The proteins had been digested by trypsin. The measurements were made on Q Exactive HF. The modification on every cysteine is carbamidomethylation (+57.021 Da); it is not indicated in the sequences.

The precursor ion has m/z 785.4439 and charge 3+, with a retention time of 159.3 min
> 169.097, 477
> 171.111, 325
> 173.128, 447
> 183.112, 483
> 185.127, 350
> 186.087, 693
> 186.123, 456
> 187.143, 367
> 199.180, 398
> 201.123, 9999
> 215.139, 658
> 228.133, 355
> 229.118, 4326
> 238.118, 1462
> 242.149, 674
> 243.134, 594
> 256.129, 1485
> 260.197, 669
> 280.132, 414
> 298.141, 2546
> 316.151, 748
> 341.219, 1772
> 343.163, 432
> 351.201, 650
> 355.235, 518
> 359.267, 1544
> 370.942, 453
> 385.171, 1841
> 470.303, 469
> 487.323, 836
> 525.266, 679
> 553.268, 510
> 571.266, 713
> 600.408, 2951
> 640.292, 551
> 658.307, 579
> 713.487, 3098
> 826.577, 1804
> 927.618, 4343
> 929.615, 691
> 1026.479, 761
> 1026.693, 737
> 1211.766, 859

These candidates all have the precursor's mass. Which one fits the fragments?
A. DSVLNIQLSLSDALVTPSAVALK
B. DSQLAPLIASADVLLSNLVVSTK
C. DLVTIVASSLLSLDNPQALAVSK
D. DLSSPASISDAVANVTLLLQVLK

Choice D, DLSSPASISDAVANVTLLLQVLK. Matched ions (b and y): 1 for A, 0 for B, 1 for C and 13 for D.

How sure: confident
Annotation: 169.097 internal PA | 171.111 internal AV | 186.087 internal AN | 187.143 internal TL-CO | 201.123 a2+ | 215.139 internal TL | 228.133 internal QV | 229.118 b2+ | 238.118 internal SPA-H2O | 242.149 internal LQ | 256.129 internal SPA | 260.197 y2+ | 298.141 b3-H2O+ | 316.151 b3+ | 341.219 internal LQV | 343.163 internal SSPA | 355.235 internal LLQ | 359.267 y3+ | 385.171 b4-H2O+ | 487.323 y4+ | 571.266 b6+ | 600.408 y5+ | 640.292 b7-H2O+ | 658.307 b7+ | 713.487 y6+ | 826.577 y7+ | 927.618 y8+ | 1026.479 b11-H2O+ | 1026.693 y9+ | 1211.766 y11+